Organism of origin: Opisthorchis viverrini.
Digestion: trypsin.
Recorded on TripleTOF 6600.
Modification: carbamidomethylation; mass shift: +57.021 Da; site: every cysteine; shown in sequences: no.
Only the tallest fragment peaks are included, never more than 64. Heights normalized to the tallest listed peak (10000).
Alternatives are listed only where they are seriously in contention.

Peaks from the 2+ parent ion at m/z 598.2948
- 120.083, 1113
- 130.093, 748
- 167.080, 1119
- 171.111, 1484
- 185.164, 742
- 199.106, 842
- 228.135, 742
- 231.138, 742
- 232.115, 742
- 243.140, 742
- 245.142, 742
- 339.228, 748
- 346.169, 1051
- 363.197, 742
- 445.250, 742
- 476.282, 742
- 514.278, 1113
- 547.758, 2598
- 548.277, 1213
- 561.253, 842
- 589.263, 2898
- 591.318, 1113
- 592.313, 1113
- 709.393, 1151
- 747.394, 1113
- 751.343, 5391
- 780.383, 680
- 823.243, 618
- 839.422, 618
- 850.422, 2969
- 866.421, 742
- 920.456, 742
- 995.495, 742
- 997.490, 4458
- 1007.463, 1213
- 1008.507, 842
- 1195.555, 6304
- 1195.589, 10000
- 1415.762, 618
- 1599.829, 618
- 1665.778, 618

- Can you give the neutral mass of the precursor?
  The expression (m/z − 1.00728) × 2 evaluates to 1194.575 Da.

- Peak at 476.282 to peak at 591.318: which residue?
  The spacing of 115.036 matches aspartate (D), whose residue mass is 115.027.

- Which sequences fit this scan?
  TPFVCDISTR
Chance of being right: 0.99

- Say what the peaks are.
  120.083 immonium F
171.111 a2
199.106 b2
346.169 b3
363.197 y3
445.250 b4
476.282 y4
547.758 y9(2+)
591.318 y5
751.343 y6
850.422 y7
997.490 y8

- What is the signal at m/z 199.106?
  That's b2 at m/z 199.106, in other words the first 2 residues (TP), charge 1+.